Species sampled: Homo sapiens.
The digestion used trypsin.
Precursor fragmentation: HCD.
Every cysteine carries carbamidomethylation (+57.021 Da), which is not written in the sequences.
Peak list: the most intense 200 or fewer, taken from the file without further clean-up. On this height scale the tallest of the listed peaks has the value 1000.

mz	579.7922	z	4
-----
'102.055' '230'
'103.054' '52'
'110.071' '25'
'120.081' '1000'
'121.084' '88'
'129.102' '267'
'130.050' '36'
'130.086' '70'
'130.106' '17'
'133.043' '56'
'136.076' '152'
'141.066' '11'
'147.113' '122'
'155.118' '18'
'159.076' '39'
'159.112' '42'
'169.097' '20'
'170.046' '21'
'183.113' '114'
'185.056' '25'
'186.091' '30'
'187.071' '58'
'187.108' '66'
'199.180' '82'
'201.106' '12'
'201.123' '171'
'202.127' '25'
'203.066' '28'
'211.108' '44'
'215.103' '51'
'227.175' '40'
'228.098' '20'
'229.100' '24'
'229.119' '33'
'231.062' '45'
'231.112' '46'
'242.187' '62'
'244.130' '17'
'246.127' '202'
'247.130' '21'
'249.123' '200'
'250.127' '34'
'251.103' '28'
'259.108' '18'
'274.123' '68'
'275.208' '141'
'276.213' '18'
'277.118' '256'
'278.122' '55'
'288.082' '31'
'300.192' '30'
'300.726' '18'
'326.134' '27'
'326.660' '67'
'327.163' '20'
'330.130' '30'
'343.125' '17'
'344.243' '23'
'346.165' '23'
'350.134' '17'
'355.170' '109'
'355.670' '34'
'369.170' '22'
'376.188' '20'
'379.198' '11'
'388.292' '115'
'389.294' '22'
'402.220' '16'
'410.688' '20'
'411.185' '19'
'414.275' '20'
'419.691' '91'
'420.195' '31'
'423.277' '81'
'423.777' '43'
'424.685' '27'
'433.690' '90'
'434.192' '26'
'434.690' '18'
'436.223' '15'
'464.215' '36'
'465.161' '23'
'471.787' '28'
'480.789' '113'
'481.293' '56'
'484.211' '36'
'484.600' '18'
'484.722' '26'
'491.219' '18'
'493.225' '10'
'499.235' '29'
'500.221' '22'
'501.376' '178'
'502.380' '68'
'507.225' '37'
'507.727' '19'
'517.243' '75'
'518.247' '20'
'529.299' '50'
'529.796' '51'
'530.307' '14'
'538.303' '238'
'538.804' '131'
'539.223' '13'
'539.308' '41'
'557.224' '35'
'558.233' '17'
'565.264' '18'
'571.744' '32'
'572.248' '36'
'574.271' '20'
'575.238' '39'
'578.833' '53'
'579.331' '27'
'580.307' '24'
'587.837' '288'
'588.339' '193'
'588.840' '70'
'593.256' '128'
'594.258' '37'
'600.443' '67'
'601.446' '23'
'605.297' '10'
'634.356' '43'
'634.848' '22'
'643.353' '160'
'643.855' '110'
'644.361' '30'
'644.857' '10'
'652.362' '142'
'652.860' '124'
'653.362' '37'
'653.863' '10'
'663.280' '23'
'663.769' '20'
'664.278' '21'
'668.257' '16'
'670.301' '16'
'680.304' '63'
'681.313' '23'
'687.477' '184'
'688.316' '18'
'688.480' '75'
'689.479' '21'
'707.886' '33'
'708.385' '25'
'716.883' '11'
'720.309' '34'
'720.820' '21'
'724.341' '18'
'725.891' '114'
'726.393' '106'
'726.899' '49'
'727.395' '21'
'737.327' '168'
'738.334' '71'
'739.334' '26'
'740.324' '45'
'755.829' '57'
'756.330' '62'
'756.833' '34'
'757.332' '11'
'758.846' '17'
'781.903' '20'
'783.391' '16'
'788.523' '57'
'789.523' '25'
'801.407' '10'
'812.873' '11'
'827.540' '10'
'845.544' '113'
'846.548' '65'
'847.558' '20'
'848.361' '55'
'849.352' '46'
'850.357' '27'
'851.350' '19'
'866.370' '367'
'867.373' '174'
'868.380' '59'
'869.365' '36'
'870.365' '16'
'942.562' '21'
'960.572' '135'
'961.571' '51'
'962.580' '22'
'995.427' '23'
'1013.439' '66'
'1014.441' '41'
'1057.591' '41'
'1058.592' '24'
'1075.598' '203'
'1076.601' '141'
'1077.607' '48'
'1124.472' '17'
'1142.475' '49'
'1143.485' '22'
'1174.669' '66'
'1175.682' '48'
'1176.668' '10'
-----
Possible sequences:
1. CLKDYGEFEVDDGTSVLLKK: 0.99
Molecular formula: C102H162N24O35S
Matched intensity: 83%
Backbone bonds with an ion: 18 of 19
Species: Homo sapiens
Precursor neutral mass: 2315.140 Da
Peak annotations:
147.113	y1
275.208	y2
388.292	y3
501.376	y4
600.443	y5
300.726	y5²⁺
687.477	y6
344.243	y6²⁺
788.523	y7
845.544	y8
423.277	y8²⁺
960.572	y9
480.789	y9²⁺
1075.598	y10
538.303	y10²⁺
1174.669	y11
587.837	y11²⁺
652.362	y12²⁺
725.891	y13²⁺
274.123	b2
402.220	b3
517.243	b4
680.304	b5
737.327	b6
369.170	b6²⁺
866.370	b7
433.690	b7²⁺
1013.439	b8
507.225	b8²⁺
1142.475	b9
571.744	b9²⁺
129.102	y1-H2O
130.086	y1-NH3
827.540	y8-H2O
414.275	y8-H2O²⁺
942.562	y9-H2O
471.787	y9-H2O²⁺
1057.591	y10-H2O
529.299	y10-H2O²⁺
643.353	y12-H2O²⁺
716.883	y13-H2O²⁺
781.903	y14-NH3²⁺
499.235	b4-H2O
500.221	b4-NH3
663.280	b5-NH3
720.309	b6-NH3
848.361	b7-H2O
849.352	b7-NH3
424.685	b7-H2O²⁺
995.427	b8-H2O
1124.472	b9-H2O
133.043	a1
246.127	a2
141.066	internal GT-H2O
159.076	internal GT
159.112	internal SV-CO
169.097	internal SV-H2O
187.071	internal GE
187.108	internal SV
199.180	internal LL-CO
201.123	internal EV-CO
203.066	internal DD-CO
211.108	internal EV-H2O
215.103	internal VD
227.175	internal LL
229.119	internal EV
231.062	internal DD
242.187	internal LK
244.130	internal KD
249.123	internal EF-CO
259.108	internal EF-H2O
277.118	internal EF
288.082	internal DDG
300.192	internal SVL
330.130	internal VDD
350.134	internal YGE
376.188	internal FEV
464.215	internal KDYG
465.161	internal DYGE
102.055	immonium E
120.081	immonium F
136.076	immonium Y
121.084	immonium F iso1
130.106	y1-H2O iso1
202.127	internal EV-CO iso1
247.130	a2 iso1
250.127	internal EF-CO iso1
276.213	y2 iso1
278.122	internal EF iso1
389.294	y3 iso1
423.777	y8²⁺ iso1
434.192	b7²⁺ iso1
434.690	b7²⁺ iso2
481.293	y9²⁺ iso1
502.380	y4 iso1
507.727	b8²⁺ iso1
518.247	b4 iso1
529.796	y10-H2O²⁺ iso1
538.804	y10²⁺ iso1
539.308	y10²⁺ iso2
572.248	b9²⁺ iso1
588.339	y11²⁺ iso1
588.840	y11²⁺ iso2
601.446	y5 iso1
643.855	y12-H2O²⁺ iso1
644.361	y12-H2O²⁺ iso2
644.857	y12-H2O²⁺ iso3
652.860	y12²⁺ iso1
653.362	y12²⁺ iso2
653.863	y12²⁺ iso3
681.313	b5 iso1
688.480	y6 iso1
689.479	y6 iso2
726.393	y13²⁺ iso1
726.899	y13²⁺ iso2
727.395	y13²⁺ iso3
738.334	b6 iso1
739.334	b6 iso2
789.523	y7 iso1
846.548	y8 iso1
847.558	y8 iso2
850.357	b7-NH3 iso1
867.373	b7 iso1
868.380	b7 iso2
961.571	y9 iso1
962.580	y9 iso2
1014.441	b8 iso1
1058.592	y10-H2O iso1
1076.601	y10 iso1
1077.607	y10 iso2
1143.485	b9 iso1
1175.682	y11 iso1